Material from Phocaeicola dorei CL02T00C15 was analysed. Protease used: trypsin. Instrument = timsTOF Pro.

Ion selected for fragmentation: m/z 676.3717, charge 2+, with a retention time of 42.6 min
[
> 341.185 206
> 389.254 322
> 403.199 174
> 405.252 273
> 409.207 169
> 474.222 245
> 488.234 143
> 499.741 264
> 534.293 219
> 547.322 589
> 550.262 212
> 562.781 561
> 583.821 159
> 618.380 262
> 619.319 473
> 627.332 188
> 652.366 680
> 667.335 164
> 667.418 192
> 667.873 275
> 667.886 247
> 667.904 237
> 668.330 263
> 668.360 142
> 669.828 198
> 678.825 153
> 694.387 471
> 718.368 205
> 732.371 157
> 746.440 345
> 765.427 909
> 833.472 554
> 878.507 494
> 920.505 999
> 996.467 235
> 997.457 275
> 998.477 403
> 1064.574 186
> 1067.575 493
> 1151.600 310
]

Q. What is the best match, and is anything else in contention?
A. VTSGEIAFSTLAR
P(correct): 90%

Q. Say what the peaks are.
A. 474.222 = b5, 547.322 = y5, 694.387 = y6, 765.427 = y7, 878.507 = y8, 1064.574 = y10, 1151.600 = y11
Looks chimeric with: VSVFSSQASSLIK (2+, m/z 676.87): 618.380 = y6, 746.440 = y7, 833.472 = y8, 920.505 = y9, 1067.575 = y10